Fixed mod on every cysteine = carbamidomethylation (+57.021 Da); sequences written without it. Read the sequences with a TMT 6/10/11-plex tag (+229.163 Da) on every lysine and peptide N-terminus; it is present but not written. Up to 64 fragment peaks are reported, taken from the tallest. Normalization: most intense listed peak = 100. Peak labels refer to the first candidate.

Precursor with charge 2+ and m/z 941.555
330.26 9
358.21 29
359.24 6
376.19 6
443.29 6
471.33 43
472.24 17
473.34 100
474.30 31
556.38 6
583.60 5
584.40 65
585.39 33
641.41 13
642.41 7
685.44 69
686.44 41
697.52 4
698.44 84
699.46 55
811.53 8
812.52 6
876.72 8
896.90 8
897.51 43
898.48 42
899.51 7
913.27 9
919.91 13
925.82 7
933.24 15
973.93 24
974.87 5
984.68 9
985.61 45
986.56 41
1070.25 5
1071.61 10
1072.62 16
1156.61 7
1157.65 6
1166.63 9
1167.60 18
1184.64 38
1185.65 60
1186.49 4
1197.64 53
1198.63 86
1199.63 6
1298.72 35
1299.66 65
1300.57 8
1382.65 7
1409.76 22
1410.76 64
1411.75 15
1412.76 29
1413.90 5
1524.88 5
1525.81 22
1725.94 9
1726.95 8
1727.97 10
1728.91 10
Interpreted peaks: 376.19 (y(1)+), 473.34 (y(2)+), 698.44 (y(4)+), 811.53 (y(5)+), 985.61 (y(7)+), 1197.64 (y(9)+), 1298.72 (y(10)+), 1411.75 (y(11)+), 1524.88 (y(12)+), 358.21 (b(1)+), 471.33 (b(2)+), 584.40 (b(3)+), 685.44 (b(4)+), 897.51 (b(6)+), 984.68 (b(7)+), 1071.61 (b(8)+), 1184.64 (b(9)+), 1409.76 (b(11)+), 697.52 (y(11)-H2O++), 1166.63 (b(9)-H2O+), 1167.60 (b(9)-NH3+), 330.26 (a(1)+), 443.29 (a(2)+), 556.38 (a(3)+), 1156.61 (a(9)+), 472.24 (b(2)+ M+1), 474.30 (y(2)+ M+1), 585.39 (b(3)+ M+1)
First choice: QLITPDSSLPQPK (prob. 0.99)
Mods: only the fixed ones
Monoisotopic mass: 1881.0977 Da
Explained intensity: 53%
Backbone bonds with an ion: 10 of 12
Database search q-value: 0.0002
Protein match: Sodium- and chloride-dependent betaine transporter (SLC6A12, P48065)
Residues: 571-583
Observed mass: 1881.095 Da
Residues the ladder does not order: P5-D6, P10-Q11

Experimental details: Material from Homo sapiens was analysed. Brain capillaries lysed in DDM buffer, sonicated, reduced/alkylated, TCA-precipitated, LysC/trypsin digested, TMT 10-plex labelled, pooled, high-pH reversed-phase fractionated into 8 fractions; LC-MS2/MS3 on Orbitrap Fusion. Digestion enzyme: trypsin. The peptide ions were fragmented by CID; the mass spectrometer was Orbitrap Fusion. The fragment scans are low resolution (about ±0.5 m/z).